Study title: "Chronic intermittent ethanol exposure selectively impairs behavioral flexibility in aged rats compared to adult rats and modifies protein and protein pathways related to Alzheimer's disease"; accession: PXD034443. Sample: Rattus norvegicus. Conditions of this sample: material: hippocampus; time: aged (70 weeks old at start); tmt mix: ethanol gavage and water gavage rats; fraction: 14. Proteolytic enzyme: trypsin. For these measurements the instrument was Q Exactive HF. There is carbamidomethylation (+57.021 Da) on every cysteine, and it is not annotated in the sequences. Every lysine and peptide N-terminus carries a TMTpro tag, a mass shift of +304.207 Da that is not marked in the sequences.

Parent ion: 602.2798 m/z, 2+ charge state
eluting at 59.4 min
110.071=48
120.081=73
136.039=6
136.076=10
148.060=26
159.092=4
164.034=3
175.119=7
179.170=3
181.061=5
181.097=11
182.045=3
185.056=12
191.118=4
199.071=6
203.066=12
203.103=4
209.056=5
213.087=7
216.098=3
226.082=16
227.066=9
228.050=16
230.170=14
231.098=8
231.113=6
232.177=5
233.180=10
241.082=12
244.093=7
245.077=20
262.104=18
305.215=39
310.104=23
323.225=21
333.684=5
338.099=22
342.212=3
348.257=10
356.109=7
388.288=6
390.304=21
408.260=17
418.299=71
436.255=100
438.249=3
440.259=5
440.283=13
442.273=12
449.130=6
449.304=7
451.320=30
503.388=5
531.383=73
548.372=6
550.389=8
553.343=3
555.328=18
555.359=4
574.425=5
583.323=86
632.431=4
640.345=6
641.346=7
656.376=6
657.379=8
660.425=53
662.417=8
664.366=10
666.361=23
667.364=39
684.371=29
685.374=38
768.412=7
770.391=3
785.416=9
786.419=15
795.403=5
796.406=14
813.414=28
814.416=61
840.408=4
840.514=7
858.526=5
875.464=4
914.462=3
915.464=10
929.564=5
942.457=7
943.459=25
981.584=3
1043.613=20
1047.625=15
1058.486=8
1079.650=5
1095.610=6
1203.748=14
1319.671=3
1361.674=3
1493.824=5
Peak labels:
148.060 y1
262.104 y2
436.255 b1
583.323 b2
684.371 b3
813.414 b4
942.457 b5
244.093 y2-H2O
245.077 y2-NH3
666.361 b3-H2O
795.403 b4-H2O
408.260 a1
555.328 a2
656.376 a3
785.416 a4
914.462 a5
120.081 Imm-F
305.215 tag ion
Top candidate: MFTEENE
How sure: secure
PTMs: only the fixed ones; Theoretical neutral mass: 1202.5450 Da; Precursor mass error: +0.0 ppm; Backbone bonds with an ion: 6 of 6; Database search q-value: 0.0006; Taxon: Rattus norvegicus; Measured neutral mass: 1202.545 Da; Residues the ladder does not order: none